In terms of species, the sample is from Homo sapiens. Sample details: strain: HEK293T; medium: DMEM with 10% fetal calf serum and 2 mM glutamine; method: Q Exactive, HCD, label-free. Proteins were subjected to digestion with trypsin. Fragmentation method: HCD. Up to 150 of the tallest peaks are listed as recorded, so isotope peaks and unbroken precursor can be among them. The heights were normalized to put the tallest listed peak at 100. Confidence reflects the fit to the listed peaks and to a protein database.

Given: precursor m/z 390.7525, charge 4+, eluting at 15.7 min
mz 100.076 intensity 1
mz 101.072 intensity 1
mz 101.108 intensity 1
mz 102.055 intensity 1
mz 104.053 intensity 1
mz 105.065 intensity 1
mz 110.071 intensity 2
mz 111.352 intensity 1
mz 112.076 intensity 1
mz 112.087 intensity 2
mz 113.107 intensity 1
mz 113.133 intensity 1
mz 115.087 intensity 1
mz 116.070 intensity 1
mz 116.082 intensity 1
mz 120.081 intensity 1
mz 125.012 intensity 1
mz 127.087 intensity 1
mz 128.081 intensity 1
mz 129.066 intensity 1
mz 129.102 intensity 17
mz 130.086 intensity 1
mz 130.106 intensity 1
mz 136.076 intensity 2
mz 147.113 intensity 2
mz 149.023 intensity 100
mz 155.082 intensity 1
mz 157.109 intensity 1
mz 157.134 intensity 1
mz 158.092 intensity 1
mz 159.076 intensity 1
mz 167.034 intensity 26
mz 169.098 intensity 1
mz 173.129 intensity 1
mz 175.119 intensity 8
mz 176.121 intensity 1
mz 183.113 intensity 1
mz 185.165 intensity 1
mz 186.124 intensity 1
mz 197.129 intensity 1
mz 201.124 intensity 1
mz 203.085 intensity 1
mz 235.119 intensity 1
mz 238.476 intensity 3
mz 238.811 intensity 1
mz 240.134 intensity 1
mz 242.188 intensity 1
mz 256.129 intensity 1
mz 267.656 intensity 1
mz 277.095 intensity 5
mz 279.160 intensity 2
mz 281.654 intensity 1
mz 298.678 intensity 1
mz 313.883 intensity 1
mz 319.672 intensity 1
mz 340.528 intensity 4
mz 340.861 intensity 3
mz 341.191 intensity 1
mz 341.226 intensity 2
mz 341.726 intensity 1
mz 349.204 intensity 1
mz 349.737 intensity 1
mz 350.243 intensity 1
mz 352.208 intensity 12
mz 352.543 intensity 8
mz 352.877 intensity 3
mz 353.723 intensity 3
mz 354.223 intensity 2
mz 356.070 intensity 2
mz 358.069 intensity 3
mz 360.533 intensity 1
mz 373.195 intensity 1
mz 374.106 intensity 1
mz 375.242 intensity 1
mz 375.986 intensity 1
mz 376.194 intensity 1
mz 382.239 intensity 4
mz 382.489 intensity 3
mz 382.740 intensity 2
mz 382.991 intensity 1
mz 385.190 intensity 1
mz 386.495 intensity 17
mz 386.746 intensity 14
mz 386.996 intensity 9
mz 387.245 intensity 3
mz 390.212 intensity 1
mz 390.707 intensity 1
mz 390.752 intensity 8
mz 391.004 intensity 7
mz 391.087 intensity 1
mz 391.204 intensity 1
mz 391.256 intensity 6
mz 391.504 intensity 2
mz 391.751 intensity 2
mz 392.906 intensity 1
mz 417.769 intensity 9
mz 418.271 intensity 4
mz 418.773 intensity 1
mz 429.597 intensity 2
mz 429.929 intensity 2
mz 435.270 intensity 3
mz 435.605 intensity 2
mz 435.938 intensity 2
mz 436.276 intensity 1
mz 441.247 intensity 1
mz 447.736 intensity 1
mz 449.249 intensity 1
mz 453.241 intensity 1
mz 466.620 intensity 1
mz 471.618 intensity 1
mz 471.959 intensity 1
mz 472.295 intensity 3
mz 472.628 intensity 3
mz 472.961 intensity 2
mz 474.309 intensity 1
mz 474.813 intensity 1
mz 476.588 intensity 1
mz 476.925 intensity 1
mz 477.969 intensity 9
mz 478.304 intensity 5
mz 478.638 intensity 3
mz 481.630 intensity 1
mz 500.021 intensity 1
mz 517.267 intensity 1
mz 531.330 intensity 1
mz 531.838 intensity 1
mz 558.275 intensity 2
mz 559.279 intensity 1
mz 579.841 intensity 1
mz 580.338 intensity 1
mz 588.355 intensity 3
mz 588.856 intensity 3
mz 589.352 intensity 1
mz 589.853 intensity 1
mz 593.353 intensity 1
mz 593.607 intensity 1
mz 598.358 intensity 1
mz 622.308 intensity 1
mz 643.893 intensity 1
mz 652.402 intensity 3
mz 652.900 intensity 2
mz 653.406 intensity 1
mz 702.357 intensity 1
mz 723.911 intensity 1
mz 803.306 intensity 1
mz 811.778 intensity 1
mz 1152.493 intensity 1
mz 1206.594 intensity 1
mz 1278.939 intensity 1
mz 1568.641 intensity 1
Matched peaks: 175.12 is y1, 593.35 is y4, 353.72 is y5^2+, 417.77 is y6^2+, 474.31 is y7^2+, 531.33 is y8^2+, 588.36 is y9^2+, 652.40 is y10^2+, 435.27 is y10^3+, 477.97 is y11^3+, 129.10 is b2^2+, 157.11 is y1-18, 158.09 is y1-17, 579.84 is y9-17^2+, 643.89 is y10-17^2+, 298.68 is b5-17^2+, 101.11 is a1, 386.50 is prec-17^4+, 390.75 is prec^4+, 112.09 is imm. R-17, 136.08 is imm. Y, 176.12 is y1 isotope, 354.22 is y5^2+ isotope, 386.75 is prec-17^4+ isotope, 387.00 is prec-17^4+ 2nd isotope, 387.25 is prec-17^4+ 3rd isotope, 391.00 is prec^4+ isotope, 391.26 is prec^4+ 2nd isotope, 391.50 is prec^4+ 3rd isotope, 418.27 is y6^2+ isotope, 418.77 is y6^2+ 2nd isotope, 435.61 is y10^3+ isotope, 435.94 is y10^3+ 2nd isotope, 436.28 is y10^3+ 3rd isotope, 474.81 is y7^2+ isotope, 478.30 is y11^3+ isotope, 478.64 is y11^3+ 2nd isotope, 580.34 is y9-17^2+ isotope, 588.86 is y9^2+ isotope, 652.90 is y10^2+ isotope, 653.41 is y10^2+ 2nd isotope
Peptide call: KKKNNIKLYVRR (99%)
PTMs: none | Molecular formula: C70H126N24O16 | Mass error: +1.6 ppm | Share of listed intensity explained: 39% | Bonds covered: 9 of 11